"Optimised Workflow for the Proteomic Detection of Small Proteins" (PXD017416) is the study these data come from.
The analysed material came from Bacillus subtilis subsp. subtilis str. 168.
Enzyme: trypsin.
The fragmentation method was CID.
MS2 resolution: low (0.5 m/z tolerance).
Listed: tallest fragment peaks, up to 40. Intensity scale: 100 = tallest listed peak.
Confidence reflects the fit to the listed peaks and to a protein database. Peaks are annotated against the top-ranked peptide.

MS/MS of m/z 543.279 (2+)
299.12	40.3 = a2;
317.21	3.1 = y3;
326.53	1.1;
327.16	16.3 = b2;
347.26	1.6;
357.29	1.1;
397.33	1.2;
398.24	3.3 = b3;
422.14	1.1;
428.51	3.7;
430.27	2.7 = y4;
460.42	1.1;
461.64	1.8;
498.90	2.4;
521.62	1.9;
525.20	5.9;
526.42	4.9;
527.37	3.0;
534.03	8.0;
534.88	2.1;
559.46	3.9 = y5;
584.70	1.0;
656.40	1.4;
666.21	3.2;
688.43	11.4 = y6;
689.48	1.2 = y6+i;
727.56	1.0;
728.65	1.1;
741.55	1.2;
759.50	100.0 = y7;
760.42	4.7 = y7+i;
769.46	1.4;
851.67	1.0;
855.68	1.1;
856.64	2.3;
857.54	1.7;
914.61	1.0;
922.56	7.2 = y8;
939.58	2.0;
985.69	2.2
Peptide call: YYAEELGLK [0.99]
Intensity explained: 76%